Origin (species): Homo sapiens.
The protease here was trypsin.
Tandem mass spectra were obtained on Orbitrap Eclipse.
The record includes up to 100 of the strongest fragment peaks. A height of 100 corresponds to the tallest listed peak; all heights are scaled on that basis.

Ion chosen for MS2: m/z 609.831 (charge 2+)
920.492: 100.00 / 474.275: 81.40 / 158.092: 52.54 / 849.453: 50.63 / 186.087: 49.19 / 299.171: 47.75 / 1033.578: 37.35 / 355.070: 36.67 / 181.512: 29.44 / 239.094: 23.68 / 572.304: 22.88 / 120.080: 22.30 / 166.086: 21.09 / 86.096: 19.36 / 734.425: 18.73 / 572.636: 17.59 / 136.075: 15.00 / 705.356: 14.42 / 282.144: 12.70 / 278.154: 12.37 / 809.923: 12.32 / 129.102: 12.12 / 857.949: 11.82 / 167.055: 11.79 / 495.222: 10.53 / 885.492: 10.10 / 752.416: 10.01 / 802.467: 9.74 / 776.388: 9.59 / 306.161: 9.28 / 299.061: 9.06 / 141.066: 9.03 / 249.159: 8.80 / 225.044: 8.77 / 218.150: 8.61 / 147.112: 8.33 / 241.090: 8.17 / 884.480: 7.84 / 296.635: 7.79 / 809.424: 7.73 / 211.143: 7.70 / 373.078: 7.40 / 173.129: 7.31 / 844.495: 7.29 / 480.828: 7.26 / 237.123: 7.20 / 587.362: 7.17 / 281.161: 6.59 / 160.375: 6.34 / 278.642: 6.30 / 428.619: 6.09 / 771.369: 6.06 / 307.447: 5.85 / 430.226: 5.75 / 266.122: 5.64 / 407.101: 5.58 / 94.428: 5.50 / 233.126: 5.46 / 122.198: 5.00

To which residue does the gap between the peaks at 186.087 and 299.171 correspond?
Observed difference: 113.084. Matching residue: leucine or isoleucine (L/I). Residue mass: 113.084.

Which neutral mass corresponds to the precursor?
Take the m/z, subtract 1.00728, multiply what remains by 2, and you get 1217.647 Da.

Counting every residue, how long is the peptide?
Number of residues: 11.

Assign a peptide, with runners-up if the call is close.
#1 NALADFLPVMK - near certain

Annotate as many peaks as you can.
{"y1": 147.112, "y2": 278.154, "y4": 474.275, "y5": 587.362, "y6": 734.425, "y7": 849.453, "y8": 920.492, "y9": 1033.578, "b2": 186.087, "b3": 299.171, "y1-H2O": 129.102, "b3-H2O": 281.161, "b3-NH3": 282.144, "a2": 158.092, "int LP": 211.143, "immonium L/I": 86.096, "immonium F": 120.080}

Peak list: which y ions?
y1, y2, y4, y5, y6, y7, y8 and y9.